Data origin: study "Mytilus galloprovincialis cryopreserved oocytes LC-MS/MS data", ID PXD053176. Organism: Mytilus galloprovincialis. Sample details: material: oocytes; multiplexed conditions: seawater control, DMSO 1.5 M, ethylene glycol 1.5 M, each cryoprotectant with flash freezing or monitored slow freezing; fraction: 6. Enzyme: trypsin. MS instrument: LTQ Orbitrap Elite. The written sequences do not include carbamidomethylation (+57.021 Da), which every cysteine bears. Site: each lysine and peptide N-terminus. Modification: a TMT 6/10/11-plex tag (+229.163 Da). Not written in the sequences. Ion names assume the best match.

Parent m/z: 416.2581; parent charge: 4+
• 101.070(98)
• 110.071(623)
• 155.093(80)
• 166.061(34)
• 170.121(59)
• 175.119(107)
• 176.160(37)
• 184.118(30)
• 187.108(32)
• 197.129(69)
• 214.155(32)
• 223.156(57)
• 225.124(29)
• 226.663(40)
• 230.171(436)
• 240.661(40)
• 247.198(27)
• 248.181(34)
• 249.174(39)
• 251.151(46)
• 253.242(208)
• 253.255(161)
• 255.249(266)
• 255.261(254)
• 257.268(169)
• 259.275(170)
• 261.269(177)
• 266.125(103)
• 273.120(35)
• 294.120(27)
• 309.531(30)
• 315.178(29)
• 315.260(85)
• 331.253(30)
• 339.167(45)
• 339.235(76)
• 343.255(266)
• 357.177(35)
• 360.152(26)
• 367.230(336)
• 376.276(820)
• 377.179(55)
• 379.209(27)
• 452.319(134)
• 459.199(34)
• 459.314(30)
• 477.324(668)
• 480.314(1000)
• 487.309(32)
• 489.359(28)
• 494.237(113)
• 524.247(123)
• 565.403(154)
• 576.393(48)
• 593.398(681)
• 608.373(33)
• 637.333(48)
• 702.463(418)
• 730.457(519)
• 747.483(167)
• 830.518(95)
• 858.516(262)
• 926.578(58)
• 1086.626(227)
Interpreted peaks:
ion	m/z
imm Q	101.07
imm H	110.07
HI-CO internal	223.16
whole tag	230.17
b2^2	240.66
HI internal	251.15
HQ internal	266.13
a1	315.26
b1	343.26
QLD internal	357.18
y1	376.28
IHQ internal	379.21
a2	452.32
y2-H2O	459.31
y2	477.32
b2	480.31
HQLD internal	494.24
a3	565.40
y3	576.39
b3	593.40
a4	702.46
b4	730.46
a5	830.52
b5	858.52
b7	1086.63
Best candidate: LHIHQLDVTK
Confidence in the match: very high
Elemental formula: C70[13C]8H130N18[15N]2O19 | Calculated mass: 1661.0030 Da | Intensity explained: 68% | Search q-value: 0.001 | Precursor neutral mass: 1661.003 Da | Order taken from the database: L6-D7